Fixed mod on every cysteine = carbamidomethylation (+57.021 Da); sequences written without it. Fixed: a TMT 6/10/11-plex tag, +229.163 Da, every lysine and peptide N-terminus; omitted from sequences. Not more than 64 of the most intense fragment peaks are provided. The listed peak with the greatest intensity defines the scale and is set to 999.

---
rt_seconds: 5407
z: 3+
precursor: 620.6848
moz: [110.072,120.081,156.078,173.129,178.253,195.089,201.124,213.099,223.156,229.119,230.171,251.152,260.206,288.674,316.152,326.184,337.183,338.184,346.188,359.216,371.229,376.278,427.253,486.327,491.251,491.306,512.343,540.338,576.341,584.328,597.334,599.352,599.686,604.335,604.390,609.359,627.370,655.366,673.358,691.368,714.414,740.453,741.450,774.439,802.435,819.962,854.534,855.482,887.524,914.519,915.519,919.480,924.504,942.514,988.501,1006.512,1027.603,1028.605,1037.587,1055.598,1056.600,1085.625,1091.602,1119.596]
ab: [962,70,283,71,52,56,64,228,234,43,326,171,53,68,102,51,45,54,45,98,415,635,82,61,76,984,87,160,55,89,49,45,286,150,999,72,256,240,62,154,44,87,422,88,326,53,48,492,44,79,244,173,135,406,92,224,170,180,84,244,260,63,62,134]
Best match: GM[Oxidation]GISLDSLHIDK
Estimated confidence: 0.99
PTMs: oxidation on M2; Formula: C75[13C]8H140N18[15N]2O25S; Monoisotopic mass: 1859.0228 Da; Intensity explained: 72%; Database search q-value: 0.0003; Measured neutral mass: 1859.033 Da; Order not fixed by the main ion series: G1-G3
Annotation:
  376.28 y1
  491.31 y2
  604.39 y3
  741.45 y4
  371.23 y4^2+
  854.53 y5
  1056.60 y7
  491.25 b3
  604.34 b4
  691.37 b5
  919.48 b7
  1006.51 b8
  1119.60 b9
  576.34 y8-H2O^2+
  427.25 b3-CH4SO
  540.34 b4-CH4SO
  627.37 b5-CH4SO
  673.36 b5-H2O
  740.45 b6-CH4SO
  855.48 b7-CH4SO
  942.51 b8-CH4SO
  988.50 b8-H2O
  1055.60 b9-CH4SO
  1091.60 a9
  599.35 precursor-CH4SO^3+
  173.13 internal-IS-CO
  201.12 internal-IS
  223.16 internal-LH-CO
  229.12 internal-LD
  251.15 internal-LH
  316.15 internal-SLD
  338.18 internal-SLH
  110.07 immonium H
  230.17 tag ion

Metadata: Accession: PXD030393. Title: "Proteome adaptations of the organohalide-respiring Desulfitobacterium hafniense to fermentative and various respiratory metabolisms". The specimen is from Desulfitobacterium hafniense DCB-2. Proteins were proteolysed with trypsin. Spectra were recorded on Orbitrap Fusion Lumos using HCD fragmentation.